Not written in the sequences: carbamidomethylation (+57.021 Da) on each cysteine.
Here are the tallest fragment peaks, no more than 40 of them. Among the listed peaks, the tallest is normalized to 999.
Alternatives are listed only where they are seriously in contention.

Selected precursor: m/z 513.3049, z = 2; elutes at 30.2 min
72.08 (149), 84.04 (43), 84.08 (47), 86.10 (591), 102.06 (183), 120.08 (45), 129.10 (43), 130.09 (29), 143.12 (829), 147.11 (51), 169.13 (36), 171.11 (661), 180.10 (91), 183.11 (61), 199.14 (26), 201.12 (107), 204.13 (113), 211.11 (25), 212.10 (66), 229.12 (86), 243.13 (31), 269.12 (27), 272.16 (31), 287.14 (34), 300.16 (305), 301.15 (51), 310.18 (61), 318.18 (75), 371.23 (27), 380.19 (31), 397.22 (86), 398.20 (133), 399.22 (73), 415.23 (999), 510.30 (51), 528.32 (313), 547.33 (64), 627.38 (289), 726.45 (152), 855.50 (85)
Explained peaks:
147.11: y1 +K
204.13: y2 +G
318.18: y3 +N
415.23: y4 +P
528.32: y5 +L
627.38: y6 +V
726.45: y7 +V
855.50: y8 +E
171.11: b2 +GL
300.16: b3 +E
399.22: b4 +V
129.10: y1-H2O
130.09: y1-NH3
301.15: y3-NH3
397.22: y4-H2O
398.20: y4-NH3
143.12: a2
272.16: a3
371.23: a4
199.14: int. VV
201.12: int. EV-CO
211.11: int. EV-H2O
212.10: int. PN
229.12: int. EV
243.13: int. LE
269.12: int. PNG
72.08: imm V
84.04: imm E-H2O
84.08: imm K-NH3
86.10: imm L/I
102.06: imm E
Proposed peptide: GLEVVLPNGK
Est. probability: 99%
Chemical formula: C46H80N12O14 | Source protein: Glycolate oxidase, subunit GlcD (ANACAC_01353, B0MCR1) | Protein positions: 170-179 | Neutral mass: 1024.595 Da | Order taken from the database: G1-L2

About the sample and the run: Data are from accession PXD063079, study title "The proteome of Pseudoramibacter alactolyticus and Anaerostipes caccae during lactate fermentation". The study covers Anaerostipes caccae and Pseudoramibacter alactolyticus. Conditions of this sample: material: cells; time: mid-exponential phase. Protease: trypsin. Spectra were recorded on Q Exactive using HCD fragmentation.